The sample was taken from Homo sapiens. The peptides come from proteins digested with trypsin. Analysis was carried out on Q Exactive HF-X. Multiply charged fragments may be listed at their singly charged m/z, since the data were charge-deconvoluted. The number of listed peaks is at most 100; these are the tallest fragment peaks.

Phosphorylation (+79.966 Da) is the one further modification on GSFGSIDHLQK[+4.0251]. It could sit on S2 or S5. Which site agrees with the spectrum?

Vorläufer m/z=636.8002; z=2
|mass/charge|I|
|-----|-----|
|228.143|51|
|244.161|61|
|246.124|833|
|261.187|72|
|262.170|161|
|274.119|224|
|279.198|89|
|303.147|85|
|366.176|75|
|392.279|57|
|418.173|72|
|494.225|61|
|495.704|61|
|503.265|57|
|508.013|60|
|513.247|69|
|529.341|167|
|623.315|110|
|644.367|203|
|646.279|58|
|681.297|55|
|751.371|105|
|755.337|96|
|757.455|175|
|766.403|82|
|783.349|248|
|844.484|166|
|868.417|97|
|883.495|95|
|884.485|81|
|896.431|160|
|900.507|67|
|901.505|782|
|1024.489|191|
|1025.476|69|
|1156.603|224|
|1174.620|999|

The modified residue is S2: GS[+79.9663]FGSIDHLQK[+4.0251]. The assignment to S2 agrees with y7 at 844.484 and y8 at 901.505, while the assignment to S5 does not.

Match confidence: firm
Peak identities: 261.187: y2-H2O, 262.170: y2-NH3, 274.119: b3-H3PO4, 279.198: y2, 366.176: IDH internal, 392.279: y3, 418.173: b5-H3PO4, 529.341: y4, 644.367: y5, 646.279: b7-H3PO4, 757.455: y6, 783.349: b8-H3PO4, 844.484: y7, 883.495: y8-H2O, 884.485: y8-NH3, 896.431: b9-H3PO4, 901.505: y8, 1024.489: b10-H3PO4